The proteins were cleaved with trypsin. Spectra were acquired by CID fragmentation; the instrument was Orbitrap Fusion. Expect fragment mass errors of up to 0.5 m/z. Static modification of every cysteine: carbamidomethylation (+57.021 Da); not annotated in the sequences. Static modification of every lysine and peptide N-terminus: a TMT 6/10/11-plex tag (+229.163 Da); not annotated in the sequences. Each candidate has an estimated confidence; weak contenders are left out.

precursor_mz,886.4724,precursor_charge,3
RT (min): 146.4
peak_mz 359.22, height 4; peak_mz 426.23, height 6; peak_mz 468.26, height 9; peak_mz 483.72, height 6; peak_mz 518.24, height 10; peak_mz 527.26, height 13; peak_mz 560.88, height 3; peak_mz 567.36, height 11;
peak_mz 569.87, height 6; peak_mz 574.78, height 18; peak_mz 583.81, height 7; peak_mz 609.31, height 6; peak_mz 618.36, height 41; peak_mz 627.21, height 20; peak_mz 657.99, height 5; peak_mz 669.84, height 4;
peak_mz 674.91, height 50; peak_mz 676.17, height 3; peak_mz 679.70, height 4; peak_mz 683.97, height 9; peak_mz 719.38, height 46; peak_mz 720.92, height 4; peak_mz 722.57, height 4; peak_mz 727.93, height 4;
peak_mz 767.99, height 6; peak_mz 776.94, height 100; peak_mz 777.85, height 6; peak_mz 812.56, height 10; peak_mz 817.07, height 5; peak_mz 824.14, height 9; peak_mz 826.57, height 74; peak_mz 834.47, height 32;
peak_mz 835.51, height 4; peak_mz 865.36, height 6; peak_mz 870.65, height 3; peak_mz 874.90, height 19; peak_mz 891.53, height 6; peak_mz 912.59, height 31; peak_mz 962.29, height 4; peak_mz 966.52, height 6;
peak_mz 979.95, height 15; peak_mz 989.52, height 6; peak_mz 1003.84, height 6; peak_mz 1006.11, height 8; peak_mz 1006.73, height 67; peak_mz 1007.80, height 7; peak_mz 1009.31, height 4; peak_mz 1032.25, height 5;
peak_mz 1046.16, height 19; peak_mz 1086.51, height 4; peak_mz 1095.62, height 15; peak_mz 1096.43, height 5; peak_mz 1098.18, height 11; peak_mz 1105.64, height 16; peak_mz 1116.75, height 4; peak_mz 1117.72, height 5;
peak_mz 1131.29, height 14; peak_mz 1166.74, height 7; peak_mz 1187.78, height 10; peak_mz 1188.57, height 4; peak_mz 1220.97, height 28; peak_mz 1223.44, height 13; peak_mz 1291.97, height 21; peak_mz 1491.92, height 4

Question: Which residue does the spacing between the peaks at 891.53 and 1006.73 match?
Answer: The residue matching the gap of 115.20 is aspartate (D), residue mass 115.03.

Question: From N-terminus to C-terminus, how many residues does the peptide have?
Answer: Peptide length = 24 residues.

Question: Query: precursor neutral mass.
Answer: Take the m/z, subtract 1.00728, multiply what remains by 3, and you get 2656.395 Da.

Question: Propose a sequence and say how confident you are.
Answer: ELHLEDSISLADVDGPGLVALAGH 99%

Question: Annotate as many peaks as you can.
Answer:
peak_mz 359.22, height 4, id b(1); peak_mz 426.23, height 6, id ?; peak_mz 468.26, height 9, id y(5); peak_mz 483.72, height 6, id ?; peak_mz 518.24, height 10, id ?; peak_mz 527.26, height 13, id b(7)^2+; peak_mz 560.88, height 3, id ?; peak_mz 567.36, height 11, id y(6);
peak_mz 569.87, height 6, id ?; peak_mz 574.78, height 18, id ?; peak_mz 583.81, height 7, id ?; peak_mz 609.31, height 6, id b(3); peak_mz 618.36, height 41, id ?; peak_mz 627.21, height 20, id ?; peak_mz 657.99, height 5, id ?; peak_mz 669.84, height 4, id ?;
peak_mz 674.91, height 50, id ?; peak_mz 676.17, height 3, id ?; peak_mz 679.70, height 4, id ?; peak_mz 683.97, height 9, id b(10)^2+; peak_mz 719.38, height 46, id b(11)^2+ or y(8)-18; peak_mz 720.92, height 4, id ?; peak_mz 722.57, height 4, id b(4); peak_mz 727.93, height 4, id ?;
peak_mz 767.99, height 6, id b(12)-18^2+; peak_mz 776.94, height 100, id b(12)^2+; peak_mz 777.85, height 6, id ?; peak_mz 812.56, height 10, id ?; peak_mz 817.07, height 5, id ?; peak_mz 824.14, height 9, id ?; peak_mz 826.57, height 74, id b(13)^2+; peak_mz 834.47, height 32, id y(9);
peak_mz 835.51, height 4, id y(9) iso1; peak_mz 865.36, height 6, id ?; peak_mz 870.65, height 3, id ?; peak_mz 874.90, height 19, id ?; peak_mz 891.53, height 6, id y(10); peak_mz 912.59, height 31, id b(15)^2+; peak_mz 962.29, height 4, id ?; peak_mz 966.52, height 6, id b(6);
peak_mz 979.95, height 15, id ?; peak_mz 989.52, height 6, id ?; peak_mz 1003.84, height 6, id ?; peak_mz 1006.11, height 8, id ?; peak_mz 1006.73, height 67, id y(11); peak_mz 1007.80, height 7, id y(11) iso1; peak_mz 1009.31, height 4, id ?; peak_mz 1032.25, height 5, id ?;
peak_mz 1046.16, height 19, id b(18)^2+; peak_mz 1086.51, height 4, id ?; peak_mz 1095.62, height 15, id b(19)^2+; peak_mz 1096.43, height 5, id ?; peak_mz 1098.18, height 11, id ?; peak_mz 1105.64, height 16, id y(12); peak_mz 1116.75, height 4, id ?; peak_mz 1117.72, height 5, id ?;
peak_mz 1131.29, height 14, id b(20)^2+; peak_mz 1166.74, height 7, id b(8); peak_mz 1187.78, height 10, id b(21)^2+; peak_mz 1188.57, height 4, id ?; peak_mz 1220.97, height 28, id y(13); peak_mz 1223.44, height 13, id b(22)^2+; peak_mz 1291.97, height 21, id y(14); peak_mz 1491.92, height 4, id y(16)

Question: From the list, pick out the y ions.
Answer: y5, y6, y9, y10, y11, y12, y13, y14 and y16.

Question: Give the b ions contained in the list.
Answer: b1, b3, b4, b6, b7, b8, b10, b12, b13, b15, b18, b19, b20, b21 and b22.

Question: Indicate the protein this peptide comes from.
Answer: Narbonolide/10-deoxymethynolide synthase PikA1 (PAPYR_8948, A0ABQ8U9J5), residues 579 to 602.

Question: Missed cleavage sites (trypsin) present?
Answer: Missed sites: 0.